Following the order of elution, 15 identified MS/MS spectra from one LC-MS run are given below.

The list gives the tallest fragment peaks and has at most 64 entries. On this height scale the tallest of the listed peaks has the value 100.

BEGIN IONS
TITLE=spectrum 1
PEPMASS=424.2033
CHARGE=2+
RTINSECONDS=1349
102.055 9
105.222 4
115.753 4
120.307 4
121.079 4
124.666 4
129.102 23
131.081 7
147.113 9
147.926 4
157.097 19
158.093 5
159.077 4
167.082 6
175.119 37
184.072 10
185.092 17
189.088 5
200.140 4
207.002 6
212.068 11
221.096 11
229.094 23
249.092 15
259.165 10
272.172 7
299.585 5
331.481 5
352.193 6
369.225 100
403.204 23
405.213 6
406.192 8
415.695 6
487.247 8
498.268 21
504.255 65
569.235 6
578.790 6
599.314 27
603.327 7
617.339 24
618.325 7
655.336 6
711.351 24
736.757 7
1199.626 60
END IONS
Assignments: y1 at 175.119; y2 at 272.172; y3 at 369.225; y4 at 498.268; y5 at 599.314; b2 at 249.092; y1-NH3 at 158.093; b2-CH4SO at 185.092; a2 at 221.096; Imm-E at 102.055
Suggested sequence: M[Oxidation]TTEPPR
Reliability: 0.99
Lower-ranked matches: none in contention
Matched intensity: 36% | Cleavages seen: 5 of 6 | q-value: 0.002 | Observed mass: 846.392 Da

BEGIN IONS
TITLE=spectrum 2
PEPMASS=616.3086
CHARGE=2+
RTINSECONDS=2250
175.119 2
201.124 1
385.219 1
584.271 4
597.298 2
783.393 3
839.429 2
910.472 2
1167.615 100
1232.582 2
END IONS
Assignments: y1 at 175.119; b3 at 385.219; b5 at 597.298; b7 at 839.429; b8 at 910.472; a2 at 201.124
Suggested sequence: VERPDLEAM[Oxidation]R
Reliability: 0.90
Lower-ranked matches: none in contention
Matched intensity: 9% | Cleavages seen: 5 of 9 | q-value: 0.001 | Taxon: Drosophila melanogaster | Observed mass: 1230.603 Da

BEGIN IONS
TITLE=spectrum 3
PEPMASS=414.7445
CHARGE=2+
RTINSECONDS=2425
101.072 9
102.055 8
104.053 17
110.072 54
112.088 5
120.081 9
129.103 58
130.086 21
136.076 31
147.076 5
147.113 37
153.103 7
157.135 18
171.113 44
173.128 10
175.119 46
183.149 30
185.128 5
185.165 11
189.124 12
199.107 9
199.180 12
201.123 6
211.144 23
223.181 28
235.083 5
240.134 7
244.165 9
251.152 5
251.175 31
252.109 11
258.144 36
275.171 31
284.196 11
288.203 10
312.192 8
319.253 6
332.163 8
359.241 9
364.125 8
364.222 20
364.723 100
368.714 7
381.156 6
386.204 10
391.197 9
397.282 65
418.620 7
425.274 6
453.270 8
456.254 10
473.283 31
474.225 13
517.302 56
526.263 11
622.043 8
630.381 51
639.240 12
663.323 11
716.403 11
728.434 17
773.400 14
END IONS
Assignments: y1 at 147.113; y2 at 275.171; y4 at 517.302; y5 at 630.381; y6++ at 364.222; b2 at 199.107; b3 at 312.192; b4 at 425.274; y1-H2O at 129.103; y1-NH3 at 130.086; y2-NH3 at 258.144; y3-H2O at 386.204; a2 at 171.113; a3 at 284.196; a4 at 397.282; internal PLLE at 453.270; Imm-Q at 101.072; Imm-E at 102.055
Suggested sequence: TPLLEQK
Reliability: 0.99
Lower-ranked matches: none in contention
Matched intensity: 41% | Cleavages seen: 6 of 6 | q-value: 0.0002 | Taxon: Drosophila melanogaster | Observed mass: 827.474 Da

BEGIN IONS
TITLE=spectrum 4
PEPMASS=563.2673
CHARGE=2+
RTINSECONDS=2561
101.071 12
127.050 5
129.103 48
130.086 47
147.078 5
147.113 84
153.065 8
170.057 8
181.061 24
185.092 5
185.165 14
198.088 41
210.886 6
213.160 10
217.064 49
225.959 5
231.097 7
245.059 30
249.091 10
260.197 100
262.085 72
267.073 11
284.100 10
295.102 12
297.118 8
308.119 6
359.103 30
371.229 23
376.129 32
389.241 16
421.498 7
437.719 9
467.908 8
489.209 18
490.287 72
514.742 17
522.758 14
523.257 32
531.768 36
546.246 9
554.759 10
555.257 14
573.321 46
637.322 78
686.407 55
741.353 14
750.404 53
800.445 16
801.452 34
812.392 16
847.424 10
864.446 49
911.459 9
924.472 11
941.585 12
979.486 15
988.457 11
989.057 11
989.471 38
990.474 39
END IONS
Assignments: y1 at 147.113; y2 at 260.197; y3 at 389.241; y4 at 490.287; y5 at 637.322; y6 at 750.404; y7 at 864.446; b2 at 262.085; b3 at 376.129; b4 at 489.209; y1-H2O at 129.103; y1-NH3 at 130.086; y3-H2O at 371.229; y5-CH4SO at 573.321; y6-CH4SO at 686.407; y7-NH3 at 847.424; b2-CH4SO at 198.088; b2-NH3 at 245.059; b3-NH3 at 359.103; precursor-NH3++ at 554.759; internal TE at 231.097; internal M[Oxidation]T at 249.091
Suggested sequence: M[Oxidation]NNLM[Oxidation]TELK
Reliability: 0.99
Lower-ranked matches: none in contention
Matched intensity: 62% | Cleavages seen: 7 of 8 | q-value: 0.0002 | Taxon: Drosophila melanogaster | Observed mass: 1124.520 Da

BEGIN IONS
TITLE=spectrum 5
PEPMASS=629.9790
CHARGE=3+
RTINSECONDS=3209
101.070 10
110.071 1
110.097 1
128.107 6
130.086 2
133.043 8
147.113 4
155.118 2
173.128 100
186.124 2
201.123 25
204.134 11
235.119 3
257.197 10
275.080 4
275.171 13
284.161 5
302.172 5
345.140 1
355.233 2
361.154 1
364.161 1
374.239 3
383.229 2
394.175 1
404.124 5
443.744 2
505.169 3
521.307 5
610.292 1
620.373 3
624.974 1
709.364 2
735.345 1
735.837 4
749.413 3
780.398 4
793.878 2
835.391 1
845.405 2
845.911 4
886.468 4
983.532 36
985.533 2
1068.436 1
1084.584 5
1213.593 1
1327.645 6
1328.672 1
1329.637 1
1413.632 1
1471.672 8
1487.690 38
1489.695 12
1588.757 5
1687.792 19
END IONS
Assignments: y1 at 147.113; y2 at 204.134; y3 at 275.171; y4 at 374.239; y5 at 521.307; y6 at 620.373; y7 at 749.413; y8 at 886.468; y8++ at 443.744; y9 at 983.532; y10 at 1084.584; y12 at 1327.645; y13 at 1487.690; y14++ at 793.878; y15 at 1687.792; b2 at 201.123; b3 at 302.172; y1-NH3 at 130.086; y2-H2O at 186.124; y13-H2O++ at 735.345; y13-NH3++ at 735.837; y15-H2O++ at 835.391; b3-H2O at 284.161; b4-H2O at 383.229; a2 at 173.128; internal PH at 235.119; internal C[Carbamidomethyl]N at 275.080; internal NET at 345.140; internal TVC[Carbamidomethyl] at 361.154; internal PHE at 364.161; internal C[Carbamidomethyl]NE at 404.124; internal C[Carbamidomethyl]NET at 505.169; internal PHEVFV at 709.364; Imm-H at 110.071; Imm-C(cam) at 133.043
Suggested sequence: TVTVC[Carbamidomethyl]NETPHEVFVAGK
Reliability: 0.99
Lower-ranked matches: none in contention
Matched intensity: 81% | Cleavages seen: 14 of 16 | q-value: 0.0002 | Taxon: Drosophila melanogaster | Observed mass: 1886.915 Da

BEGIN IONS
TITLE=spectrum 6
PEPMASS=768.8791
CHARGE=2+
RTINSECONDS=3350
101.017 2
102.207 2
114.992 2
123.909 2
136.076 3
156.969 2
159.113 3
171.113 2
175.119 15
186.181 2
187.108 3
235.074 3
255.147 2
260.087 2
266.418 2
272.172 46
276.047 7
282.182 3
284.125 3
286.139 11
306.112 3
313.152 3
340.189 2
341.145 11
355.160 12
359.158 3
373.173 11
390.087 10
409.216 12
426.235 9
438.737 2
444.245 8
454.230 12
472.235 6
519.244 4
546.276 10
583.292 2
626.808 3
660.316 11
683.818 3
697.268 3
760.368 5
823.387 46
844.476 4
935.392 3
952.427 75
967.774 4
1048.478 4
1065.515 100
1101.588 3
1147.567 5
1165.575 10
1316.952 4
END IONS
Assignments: y1 at 175.119; y3 at 409.216; y4 at 546.276; y5 at 660.316; y6 at 823.387; y7 at 952.427; y8 at 1065.515; y11++ at 683.818; b2 at 171.113; b3 at 286.139; b4 at 373.173; b5 at 472.235; y7-NH3 at 935.392; y8-NH3 at 1048.478; y9-NH3 at 1147.567; b4-H2O at 355.160; b5-H2O at 454.230; a5 at 444.245; precursor-NH3++ at 760.368; internal SV-CO at 159.113; internal SV at 187.108; internal GDS at 260.087; internal GDSV at 359.158; Imm-Y at 136.076
Suggested sequence: LGDSVIEYNHSFR
Reliability: 0.99
Lower-ranked matches: none in contention
Matched intensity: 70% | Cleavages seen: 10 of 12 | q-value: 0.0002 | Taxon: Drosophila melanogaster | Observed mass: 1535.744 Da

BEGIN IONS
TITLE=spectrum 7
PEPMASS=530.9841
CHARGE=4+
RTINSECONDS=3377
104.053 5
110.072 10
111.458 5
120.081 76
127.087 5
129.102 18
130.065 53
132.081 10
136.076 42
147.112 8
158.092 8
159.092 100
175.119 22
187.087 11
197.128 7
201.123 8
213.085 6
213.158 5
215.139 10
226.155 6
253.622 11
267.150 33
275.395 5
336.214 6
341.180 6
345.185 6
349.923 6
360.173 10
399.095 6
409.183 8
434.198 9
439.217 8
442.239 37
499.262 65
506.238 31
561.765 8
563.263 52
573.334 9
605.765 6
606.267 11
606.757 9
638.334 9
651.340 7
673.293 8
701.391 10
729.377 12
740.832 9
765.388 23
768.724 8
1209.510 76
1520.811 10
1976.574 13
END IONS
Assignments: y1 at 175.119; y3 at 409.183; y4 at 506.238; y4++ at 253.622; y5 at 563.263; b2 at 226.155; b3 at 341.180; b7++ at 360.173; b11 at 1209.510; y1-NH3 at 158.092; y3-CH4SO at 345.185; y4-CH4SO at 442.239; y5-CH4SO at 499.262; internal PD at 213.085; Imm-M at 104.053; Imm-H at 110.072; Imm-Y at 136.076; Imm-W at 159.092
Suggested sequence: KPDPSGHM[Oxidation]VEDYWGPSM[Oxidation]R
Reliability: 0.90
Lower-ranked matches: none in contention
Matched intensity: 53% | Cleavages seen: 8 of 17 | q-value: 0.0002 | Taxon: Drosophila melanogaster | Observed mass: 2119.907 Da

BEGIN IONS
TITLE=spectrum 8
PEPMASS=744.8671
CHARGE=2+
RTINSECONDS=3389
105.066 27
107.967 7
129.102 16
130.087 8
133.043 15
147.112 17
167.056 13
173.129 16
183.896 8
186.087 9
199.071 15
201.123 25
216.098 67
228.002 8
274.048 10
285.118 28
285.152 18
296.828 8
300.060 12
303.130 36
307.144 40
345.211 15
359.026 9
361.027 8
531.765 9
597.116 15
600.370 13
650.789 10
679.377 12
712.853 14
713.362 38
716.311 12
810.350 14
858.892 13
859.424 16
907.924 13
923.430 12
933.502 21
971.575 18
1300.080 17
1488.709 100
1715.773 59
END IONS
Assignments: y1 at 147.112; y2 at 307.144; y6 at 810.350; y7 at 923.430; b2 at 201.123; b6 at 679.377; y1-H2O at 129.102; y1-NH3 at 130.087; a2 at 173.129; precursor at 1488.709; Imm-C(cam) at 133.043
Suggested sequence: VTLDHIM[Oxidation]NELC[Carbamidomethyl]K
Reliability: 0.90
Lower-ranked matches: none in contention
Matched intensity: 33% | Cleavages seen: 5 of 11 | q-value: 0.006 | Observed mass: 1487.720 Da

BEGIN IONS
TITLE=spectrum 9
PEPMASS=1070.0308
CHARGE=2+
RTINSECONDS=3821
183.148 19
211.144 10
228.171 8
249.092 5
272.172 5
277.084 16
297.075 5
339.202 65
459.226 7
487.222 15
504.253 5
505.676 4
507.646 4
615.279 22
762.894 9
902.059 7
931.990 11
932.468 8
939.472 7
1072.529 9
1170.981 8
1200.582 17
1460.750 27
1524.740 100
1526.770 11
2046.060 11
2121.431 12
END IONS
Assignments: y10 at 1072.529; y11 at 1200.582; y14++ at 762.894; y17++ at 931.990; b2 at 277.084; b4 at 487.222; b5 at 615.279; b8 at 939.472; a2 at 249.092; a4 at 459.226; internal PLQ at 339.202
Suggested sequence: M[Oxidation]EPLQPQVQTLTSM[Oxidation]AAYAK
Reliability: 0.90
Lower-ranked matches: none in contention
Matched intensity: 43% | Cleavages seen: 5 of 18 | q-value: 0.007 | Taxon: Drosophila melanogaster | Observed mass: 2138.047 Da

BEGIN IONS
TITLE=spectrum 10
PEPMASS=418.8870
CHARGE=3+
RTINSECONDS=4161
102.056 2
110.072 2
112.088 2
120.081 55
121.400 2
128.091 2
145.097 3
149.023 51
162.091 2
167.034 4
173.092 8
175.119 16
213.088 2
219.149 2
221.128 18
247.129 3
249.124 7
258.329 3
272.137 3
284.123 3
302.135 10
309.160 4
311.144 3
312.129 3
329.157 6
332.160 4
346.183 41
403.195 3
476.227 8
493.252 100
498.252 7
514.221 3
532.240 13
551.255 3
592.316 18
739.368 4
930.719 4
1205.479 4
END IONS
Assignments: y1 at 175.119; y3 at 346.183; y4 at 493.252; y4++ at 247.129; y5 at 592.316; b2 at 249.124; y2-NH3 at 272.137; y3-NH3 at 329.157; y4-NH3 at 476.227; b3-H2O at 332.160; b4-H2O at 403.195; b5-H2O at 532.240; a2 at 221.128; internal TA-CO at 145.097; internal TA at 173.092; internal TAE-H2O at 284.123; internal TAE at 302.135; Imm-E at 102.056; Imm-R-NH3 at 112.088; Imm-F at 120.081
Suggested sequence: TFTAEIVFGNR
Reliability: 0.99
Lower-ranked matches: none in contention
Matched intensity: 76% | Cleavages seen: 5 of 10 | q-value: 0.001 | Taxon: Drosophila melanogaster | Observed mass: 1253.639 Da

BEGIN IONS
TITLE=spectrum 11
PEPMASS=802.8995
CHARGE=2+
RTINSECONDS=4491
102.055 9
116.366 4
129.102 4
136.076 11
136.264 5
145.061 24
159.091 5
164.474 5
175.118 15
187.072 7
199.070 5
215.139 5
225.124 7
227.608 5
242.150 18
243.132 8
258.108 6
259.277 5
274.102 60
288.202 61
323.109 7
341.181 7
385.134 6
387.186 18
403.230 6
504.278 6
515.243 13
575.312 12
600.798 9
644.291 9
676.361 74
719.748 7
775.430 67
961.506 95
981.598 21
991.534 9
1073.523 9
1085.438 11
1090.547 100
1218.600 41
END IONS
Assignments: y1 at 175.118; y2 at 288.202; y3 at 403.230; y4 at 504.278; y5 at 575.312; y6 at 676.361; y7 at 775.430; y8 at 961.506; y9 at 1090.547; y10 at 1218.600; b2 at 145.061; b3 at 274.102; b4 at 387.186; b5 at 515.243; b6 at 644.291; y9-NH3 at 1073.523; y10-H2O++ at 600.798; internal GE at 187.072; internal EL-CO at 215.139; internal EL-H2O at 225.124; internal LQ at 242.150; internal EL at 243.132; internal QE at 258.108; Imm-E at 102.055; Imm-W at 159.091
Suggested sequence: SGELQEWVTATDIR
Reliability: 0.99
Lower-ranked matches: none in contention
Matched intensity: 86% | Cleavages seen: 12 of 13 | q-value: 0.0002 | Taxon: Drosophila melanogaster | Observed mass: 1603.784 Da

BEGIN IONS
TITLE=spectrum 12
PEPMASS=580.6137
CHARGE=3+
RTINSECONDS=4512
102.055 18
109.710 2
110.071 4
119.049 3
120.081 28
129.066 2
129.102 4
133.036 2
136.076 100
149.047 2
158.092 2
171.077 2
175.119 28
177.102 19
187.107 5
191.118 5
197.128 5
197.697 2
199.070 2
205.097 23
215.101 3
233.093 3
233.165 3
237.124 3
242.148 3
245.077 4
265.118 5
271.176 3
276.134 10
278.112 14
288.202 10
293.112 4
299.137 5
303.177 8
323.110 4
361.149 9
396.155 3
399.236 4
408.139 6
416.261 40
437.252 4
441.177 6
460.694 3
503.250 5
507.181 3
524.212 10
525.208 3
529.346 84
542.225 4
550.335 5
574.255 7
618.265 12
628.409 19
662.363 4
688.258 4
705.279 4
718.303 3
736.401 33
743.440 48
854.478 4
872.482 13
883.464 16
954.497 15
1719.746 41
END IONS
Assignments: y1 at 175.119; y2 at 288.202; y3 at 416.261; y4 at 529.346; y5 at 628.409; y6 at 743.440; y7 at 872.482; b2 at 278.112; b3 at 441.177; b4 at 542.225; y1-NH3 at 158.092; y2-NH3 at 271.176; y3-NH3 at 399.236; y7-H2O at 854.478; b4-H2O at 524.212; b5-NH3 at 688.258; internal DV-CO at 187.107; internal DV at 215.101; internal YT-CO at 237.124; internal IQ at 242.148; internal ED at 245.077; internal YT at 265.118; internal YE at 293.112; internal YED at 408.139; Imm-E at 102.055; Imm-Y at 136.076
Suggested sequence: YNYTYYEDVIQIR
Reliability: 0.99
Lower-ranked matches: none in contention
Matched intensity: 59% | Cleavages seen: 10 of 12 | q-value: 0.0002 | Taxon: Drosophila melanogaster | Observed mass: 1738.819 Da
Probable co-eluting peptide: GFAFGEIYVR, 2+, precursor 579.80. Ions: b2 at 205.097; b3 at 276.134; y3 at 437.252; y4 at 550.335; y6 at 736.401; y7 at 883.464; y8 at 954.497

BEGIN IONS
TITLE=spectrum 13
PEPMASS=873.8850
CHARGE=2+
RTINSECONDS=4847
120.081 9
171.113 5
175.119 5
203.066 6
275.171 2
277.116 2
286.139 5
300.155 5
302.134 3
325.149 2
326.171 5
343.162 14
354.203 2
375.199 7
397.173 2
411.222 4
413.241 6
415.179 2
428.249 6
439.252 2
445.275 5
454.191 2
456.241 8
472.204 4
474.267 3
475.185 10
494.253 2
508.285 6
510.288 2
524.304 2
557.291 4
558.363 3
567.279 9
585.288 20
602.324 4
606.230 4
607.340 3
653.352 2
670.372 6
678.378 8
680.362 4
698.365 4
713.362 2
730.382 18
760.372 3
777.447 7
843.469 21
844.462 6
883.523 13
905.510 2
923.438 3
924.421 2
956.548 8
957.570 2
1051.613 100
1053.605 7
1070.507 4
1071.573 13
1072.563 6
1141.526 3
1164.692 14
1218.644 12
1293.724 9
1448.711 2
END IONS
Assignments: y1 at 175.119; y4 at 508.285; y6 at 760.372; y7 at 923.438; y8 at 1070.507; y9 at 1141.526; b4 at 475.185; b5 at 606.230; Imm-F at 120.081
Suggested sequence: [Gln->pyro-Glu]-QSFEMAFYHDGIYR
Reliability: 0.90
Lower-ranked matches: none in contention
Matched intensity: 10% | Cleavages seen: 7 of 13 | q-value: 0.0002 | Observed mass: 1745.755 Da

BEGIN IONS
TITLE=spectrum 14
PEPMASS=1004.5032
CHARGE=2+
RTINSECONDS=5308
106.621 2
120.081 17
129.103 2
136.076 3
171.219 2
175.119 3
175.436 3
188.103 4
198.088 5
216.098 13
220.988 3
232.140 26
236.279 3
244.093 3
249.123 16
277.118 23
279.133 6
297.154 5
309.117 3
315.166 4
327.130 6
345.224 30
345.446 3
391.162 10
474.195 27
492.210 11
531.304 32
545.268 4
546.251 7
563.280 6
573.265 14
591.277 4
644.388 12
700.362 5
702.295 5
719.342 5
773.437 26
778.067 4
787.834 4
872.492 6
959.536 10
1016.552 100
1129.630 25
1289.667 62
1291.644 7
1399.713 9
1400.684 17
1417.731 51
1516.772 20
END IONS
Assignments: y1 at 175.119; y2 at 232.140; y3 at 345.224; y4 at 531.304; y5 at 644.388; y6 at 773.437; y7 at 872.492; y8 at 959.536; y9 at 1016.552; y10 at 1129.630; y11 at 1289.667; y12 at 1417.731; b2 at 277.118; b3 at 391.162; b4 at 492.210; b5 at 591.277; b6 at 719.342; y12-H2O at 1399.713; y12-NH3 at 1400.684; y12-H2O++ at 700.362; b4-H2O at 474.195; b5-H2O at 573.265; a2 at 249.123; a5 at 563.280; internal NT-CO at 188.103; internal NT-H2O at 198.088; internal NT at 216.098; internal EN at 244.093; internal NTV-H2O at 297.154; internal NTV at 315.166; Imm-F at 120.081
Suggested sequence: FENTVQC[Carbamidomethyl]LGSVELWLGR
Reliability: 0.99
Lower-ranked matches: none in contention
Matched intensity: 87% | Cleavages seen: 15 of 16 | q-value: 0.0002 | Taxon: Drosophila melanogaster | Observed mass: 2006.992 Da

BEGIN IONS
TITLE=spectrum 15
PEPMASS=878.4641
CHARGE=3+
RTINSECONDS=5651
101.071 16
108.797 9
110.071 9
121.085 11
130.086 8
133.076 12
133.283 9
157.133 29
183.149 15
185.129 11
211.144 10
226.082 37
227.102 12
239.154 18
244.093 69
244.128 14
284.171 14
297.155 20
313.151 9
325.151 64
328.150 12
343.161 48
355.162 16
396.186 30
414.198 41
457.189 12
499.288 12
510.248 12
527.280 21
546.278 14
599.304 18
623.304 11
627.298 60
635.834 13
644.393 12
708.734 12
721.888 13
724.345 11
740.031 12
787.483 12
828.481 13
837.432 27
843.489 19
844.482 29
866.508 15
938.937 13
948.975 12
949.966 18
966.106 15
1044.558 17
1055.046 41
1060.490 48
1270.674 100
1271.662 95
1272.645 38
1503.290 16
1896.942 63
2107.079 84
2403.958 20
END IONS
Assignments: y2 at 284.171; y7 at 866.508; y10 at 1270.674; y10++ at 635.834; y16 at 1896.942; y16++ at 948.975; y18 at 2107.079; b2 at 244.093; b3 at 343.161; b4 at 414.198; b5 at 527.280; y1-NH3 at 130.086; b2-H2O at 226.082; b3-H2O at 325.151; b4-H2O at 396.186; b5-NH3 at 510.248; a5 at 499.288; internal AL-CO at 157.133; internal LP-CO at 183.149; internal AL at 185.129; internal LP at 211.144; internal PTE at 328.150; internal PTEE at 457.189; internal PTEEGI at 627.298; Imm-Q at 101.071; Imm-H at 110.071
Suggested sequence: ENVALPLPTEEGIPC[Carbamidomethyl]FVEQIIHK
Reliability: 0.90
Lower-ranked matches: none in contention
Matched intensity: 55% | Cleavages seen: 8 of 22 | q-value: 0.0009 | Taxon: Drosophila melanogaster | Observed mass: 2632.370 Da

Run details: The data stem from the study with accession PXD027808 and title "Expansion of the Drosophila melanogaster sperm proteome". The origin of the sample is Drosophila melanogaster. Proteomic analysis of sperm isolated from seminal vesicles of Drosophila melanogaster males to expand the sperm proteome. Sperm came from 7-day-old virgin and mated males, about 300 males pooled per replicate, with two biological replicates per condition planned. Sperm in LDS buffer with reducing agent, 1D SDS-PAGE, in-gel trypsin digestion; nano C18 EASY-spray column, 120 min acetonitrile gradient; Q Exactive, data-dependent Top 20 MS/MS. Experimental condition: strain: w1118; material: sperm from seminal vesicles; time: 7 days old; medium: cornmeal medium. The protease used was trypsin. Mass spectrometer: Q Exactive.